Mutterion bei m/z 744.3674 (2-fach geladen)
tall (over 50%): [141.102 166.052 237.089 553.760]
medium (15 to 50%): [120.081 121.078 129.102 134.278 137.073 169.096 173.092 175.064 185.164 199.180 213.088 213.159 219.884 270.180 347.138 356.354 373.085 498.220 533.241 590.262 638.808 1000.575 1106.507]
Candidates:
1) IGVIGWGSQGPAQAM[Oxidation] (confidence 90%)
Calculated mass: 1486.7238 Da; Matched intensity: 35%; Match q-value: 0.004; Cleavage: one end was not made by the enzyme; Stretches of unproven order: I1-V3, I4-Q9, P11-Q13
Annotation:
166.052,y1
173.092,y2-CH4SO
237.089,y2
270.180,b3
347.138,y3-H2O
533.241,y5
590.262,y6

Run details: Taxon: Physcomitrium patens. Recorded for this sample: material: protonema; treatment: high light; time: 1 h; mixed genotypes: wild type background (plastid roGFP2 sensor line) and gr1 knockout. The enzyme used for digestion was trypsin. Data were collected with HCD fragmentation on Q Exactive.